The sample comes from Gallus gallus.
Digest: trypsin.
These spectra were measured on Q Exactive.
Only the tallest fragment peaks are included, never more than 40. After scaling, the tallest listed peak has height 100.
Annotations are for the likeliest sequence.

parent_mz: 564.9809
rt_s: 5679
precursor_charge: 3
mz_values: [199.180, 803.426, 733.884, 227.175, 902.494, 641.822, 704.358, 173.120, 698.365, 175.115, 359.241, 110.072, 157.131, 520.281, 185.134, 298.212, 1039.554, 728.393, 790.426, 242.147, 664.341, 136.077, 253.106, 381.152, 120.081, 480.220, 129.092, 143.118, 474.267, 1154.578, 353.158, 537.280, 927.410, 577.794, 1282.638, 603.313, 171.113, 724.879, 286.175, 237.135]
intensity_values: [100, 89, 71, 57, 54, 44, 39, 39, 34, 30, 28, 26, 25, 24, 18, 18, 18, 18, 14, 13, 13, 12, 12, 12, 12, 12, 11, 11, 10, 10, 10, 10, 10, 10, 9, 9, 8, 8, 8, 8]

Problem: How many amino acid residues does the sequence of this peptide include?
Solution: 16 residues in total.

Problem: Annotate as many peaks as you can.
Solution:
359.241,y3 +ALR
474.267,y4 +D
603.313,y5 +E
704.358,y6 +T
803.426,y7 +V
902.494,y8 +V
1039.554,y9 +H
520.281,y9²⁺
1154.578,y10 +D
577.794,y10²⁺
1282.638,y12 +GA
641.822,y12²⁺
698.365,y13²⁺ +L
733.884,y14²⁺ +A
790.426,y15²⁺ +L
227.175,b2 +LL
298.212,b3 +A
724.879,y14-H2O²⁺
199.180,a2
143.118,internal-LG-CO
171.113,internal-LG
237.135,internal-HV
381.152,internal-GADH
110.072,immonium H

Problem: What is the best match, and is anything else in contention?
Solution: LLALGADHVVTEDALR
Conf.: confident
Other candidates: none in contention